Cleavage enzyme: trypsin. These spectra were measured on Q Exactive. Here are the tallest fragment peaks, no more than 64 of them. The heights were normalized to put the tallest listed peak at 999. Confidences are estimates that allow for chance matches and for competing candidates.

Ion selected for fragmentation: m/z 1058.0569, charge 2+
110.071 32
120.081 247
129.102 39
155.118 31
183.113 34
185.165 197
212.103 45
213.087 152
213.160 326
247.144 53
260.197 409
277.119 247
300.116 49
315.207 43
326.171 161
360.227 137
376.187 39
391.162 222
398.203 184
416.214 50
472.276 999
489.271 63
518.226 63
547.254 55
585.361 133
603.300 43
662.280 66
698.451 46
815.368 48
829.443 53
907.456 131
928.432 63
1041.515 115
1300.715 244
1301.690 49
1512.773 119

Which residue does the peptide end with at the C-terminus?
The residue is lysine (K).

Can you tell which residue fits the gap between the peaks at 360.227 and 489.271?
Difference 129.044, in line with glutamate (E) (residue mass 129.043).

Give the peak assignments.
m/z 120.081: immonium F
m/z 129.102: y1-H2O
m/z 185.165: a2
m/z 212.103: int(NP)
m/z 213.087: int(PD)
m/z 213.160: b2
m/z 247.144: int(VF)
m/z 260.197: y2
m/z 277.119: int(FE)
m/z 326.171: int(IPD)
m/z 360.227: b3
m/z 376.187: int(VFE)
m/z 391.162: int(FEN)
m/z 472.276: y4
m/z 489.271: b4
m/z 585.361: y5
m/z 698.451: y6
m/z 1300.715: y12

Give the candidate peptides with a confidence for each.
IVFENPDPSDGFVLIPDLK
Confidence: 0.99